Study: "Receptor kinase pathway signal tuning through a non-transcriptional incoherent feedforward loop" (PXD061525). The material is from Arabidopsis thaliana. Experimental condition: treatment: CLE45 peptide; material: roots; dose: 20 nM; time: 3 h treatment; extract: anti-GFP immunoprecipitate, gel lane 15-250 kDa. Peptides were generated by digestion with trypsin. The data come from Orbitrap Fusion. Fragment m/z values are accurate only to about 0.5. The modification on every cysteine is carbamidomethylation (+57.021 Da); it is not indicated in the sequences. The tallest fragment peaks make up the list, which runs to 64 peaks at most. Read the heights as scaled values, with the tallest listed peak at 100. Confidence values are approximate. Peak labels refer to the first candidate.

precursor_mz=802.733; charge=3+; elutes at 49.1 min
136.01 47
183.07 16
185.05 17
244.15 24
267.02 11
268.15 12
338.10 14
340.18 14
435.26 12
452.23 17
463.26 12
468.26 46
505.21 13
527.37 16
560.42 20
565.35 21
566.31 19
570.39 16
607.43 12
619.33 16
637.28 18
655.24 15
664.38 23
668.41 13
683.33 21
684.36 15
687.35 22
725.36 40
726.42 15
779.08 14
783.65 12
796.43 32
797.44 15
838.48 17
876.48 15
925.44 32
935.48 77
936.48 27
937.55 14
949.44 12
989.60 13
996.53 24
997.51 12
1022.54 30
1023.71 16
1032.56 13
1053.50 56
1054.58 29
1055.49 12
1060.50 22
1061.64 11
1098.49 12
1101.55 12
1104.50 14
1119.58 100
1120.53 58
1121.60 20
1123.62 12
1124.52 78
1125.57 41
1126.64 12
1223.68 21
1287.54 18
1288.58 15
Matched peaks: 1119.58 = y11, 1124.52 = b11, 935.48 = y9, 1120.53 = y11 M+1, 1053.50 = b10, 136.01 = imm. Y, 468.26 = y9(2+), 1125.57 = b11 M+1, 725.36 = y7, 796.43 = b7, 925.44 = b8, 1022.54 = y10, 1054.58 = b10 M+1, 936.48 = y9 M+1, 996.53 = b9, 244.15 = y2, 683.33 = b6, 560.42 = y11(2+), 1287.54 = b12, 838.48 = y8, 527.37 = b10(2+), 1023.71 = y10 M+1, 797.44 = b7 M+1, 726.42 = y7 M+1, 1288.58 = b12 M+1, 668.41 = y6, 505.21 = y5, 463.26 = b8(2+), 997.51 = b9 M+1, 1101.55 = y11-H2O
Proposed peptide: AVHDM[Oxidation]IIEAGAYPSPLGYGGFPK - very strong, 99%
Modifications: oxidation on M5; Molecular formula: C111H164N26O32S; Matched intensity: 65%; Stretches of unproven order: A1-I6, G19-F21, P22-K23